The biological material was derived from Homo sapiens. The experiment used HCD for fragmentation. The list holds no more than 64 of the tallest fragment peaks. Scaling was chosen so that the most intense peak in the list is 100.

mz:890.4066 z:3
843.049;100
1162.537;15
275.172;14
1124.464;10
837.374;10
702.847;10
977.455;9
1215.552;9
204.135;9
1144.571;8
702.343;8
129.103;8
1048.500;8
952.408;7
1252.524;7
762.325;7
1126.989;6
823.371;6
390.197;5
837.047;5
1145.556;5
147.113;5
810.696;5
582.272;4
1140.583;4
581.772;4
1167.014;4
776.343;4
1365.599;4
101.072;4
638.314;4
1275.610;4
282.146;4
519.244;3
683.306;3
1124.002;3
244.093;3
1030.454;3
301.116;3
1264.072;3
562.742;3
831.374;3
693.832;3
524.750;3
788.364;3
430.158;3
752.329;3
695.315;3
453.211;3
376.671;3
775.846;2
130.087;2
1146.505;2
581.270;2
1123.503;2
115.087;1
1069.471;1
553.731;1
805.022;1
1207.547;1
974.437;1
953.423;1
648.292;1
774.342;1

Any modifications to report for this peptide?
No modifications to list.

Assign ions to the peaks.
147.11 is y1 +K, 204.14 is y2 +G, 275.17 is y3 +A, 390.20 is y4 +D, 519.24 is y5 +E, 648.29 is y6 +E, 762.33 is y7 +N, 977.46 is y9 +SK, 1048.50 is y10 +A, 524.75 is y10²⁺, 1162.54 is y11 +N, 581.77 is y11²⁺, 1275.61 is y12 +I, 638.31 is y12²⁺, 702.34 is y13²⁺ +Q, 788.36 is y15²⁺ +GD, 1123.50 is y22²⁺, 1167.01 is y23²⁺ +S, 1215.55 is y24²⁺ +P, 810.70 is y24³⁺, 1264.07 is y25²⁺ +P, 843.05 is y25³⁺, 129.10 is y1-H2O, 130.09 is y1-NH3, 693.83 is y13-NH3²⁺, 115.09 is a2, 244.09 is int. DAG, 282.15 is int. PPS, 301.12 is int. GDQ, 430.16 is int. EGDQ, 453.21 is int. PPSGN, 581.27 is int. PPSGNQ, 101.07 is Q immonium, 582.27 is y11²⁺ iso1, 702.85 is y13²⁺ iso1, 1124.00 is y22²⁺ iso1

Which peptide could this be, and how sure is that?
AAPPSGNQNGAEGDQINASKNEEDAGK
Chance of being right: 0.99